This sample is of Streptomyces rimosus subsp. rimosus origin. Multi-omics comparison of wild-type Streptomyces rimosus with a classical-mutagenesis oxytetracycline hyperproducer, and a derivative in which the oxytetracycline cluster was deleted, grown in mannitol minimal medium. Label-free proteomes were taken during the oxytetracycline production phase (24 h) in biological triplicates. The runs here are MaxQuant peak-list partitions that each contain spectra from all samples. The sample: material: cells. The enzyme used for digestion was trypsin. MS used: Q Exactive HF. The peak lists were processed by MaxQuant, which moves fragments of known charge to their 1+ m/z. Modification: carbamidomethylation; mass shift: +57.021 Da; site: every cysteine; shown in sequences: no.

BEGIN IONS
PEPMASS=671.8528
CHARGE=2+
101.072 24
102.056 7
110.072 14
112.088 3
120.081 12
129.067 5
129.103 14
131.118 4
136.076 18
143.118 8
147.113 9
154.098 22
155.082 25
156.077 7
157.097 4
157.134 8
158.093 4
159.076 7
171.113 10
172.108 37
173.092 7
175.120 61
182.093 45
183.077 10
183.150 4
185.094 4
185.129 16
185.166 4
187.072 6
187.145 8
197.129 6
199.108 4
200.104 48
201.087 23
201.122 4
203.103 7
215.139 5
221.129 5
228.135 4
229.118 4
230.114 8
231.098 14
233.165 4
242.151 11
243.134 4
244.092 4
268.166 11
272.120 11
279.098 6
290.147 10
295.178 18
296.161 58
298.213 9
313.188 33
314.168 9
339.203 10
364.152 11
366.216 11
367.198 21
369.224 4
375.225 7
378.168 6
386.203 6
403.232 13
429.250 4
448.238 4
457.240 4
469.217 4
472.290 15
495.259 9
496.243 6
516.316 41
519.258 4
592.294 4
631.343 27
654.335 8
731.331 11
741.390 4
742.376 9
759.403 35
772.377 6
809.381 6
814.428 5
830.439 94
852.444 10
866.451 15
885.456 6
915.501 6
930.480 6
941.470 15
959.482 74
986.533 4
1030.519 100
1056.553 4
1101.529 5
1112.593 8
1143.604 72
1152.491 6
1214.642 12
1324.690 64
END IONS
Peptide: QALAEAQDLLDR
Certainty: almost certain, 99%
PTMs: none | Molecular formula: C56H95N17O21 | Theoretical neutral mass: 1341.6888 Da | Share of listed intensity explained: 64% | Bonds covered: 11 of 11 | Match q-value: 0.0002 | From protein: DUF309 domain-containing protein (SRIMR7_05570, A0ABY3YVE5) | Residues: 62-73 | Species: Streptomyces rimosus | Measured neutral mass: 1341.691 Da
Identified fragments:
y9+	1030.519
y7+	830.439
y8+	959.482
y10+	1143.604
y1+	175.120
b3-NH3+	296.161
b2+	200.104
b2-H2O+	182.093
y4+	516.316
a2+	172.108
y6+	759.403
b3+	313.188
y5+	631.343
a1+	101.072
internal AE	201.087
b4-NH3+	367.198
b3-H2O+	295.178
internal AL	185.129
y8-H2O+	941.470
y3+	403.232
y11+	1214.642
b4-H2O+	366.216
b2-NH3+	183.077
y2+	290.147
y6-NH3+	742.376
b5-H2O+	495.259
internal AL-CO	157.134
immonium E	102.056
internal AE-CO	173.092
b8-H2O+	809.381
y3-NH3+	386.203
b5-NH3+	496.243
y1-NH3+	158.093
internal DL-CO	201.122
internal DL	229.118
y6-H2O+	741.390
internal QD	244.092
immonium R-NH3	112.088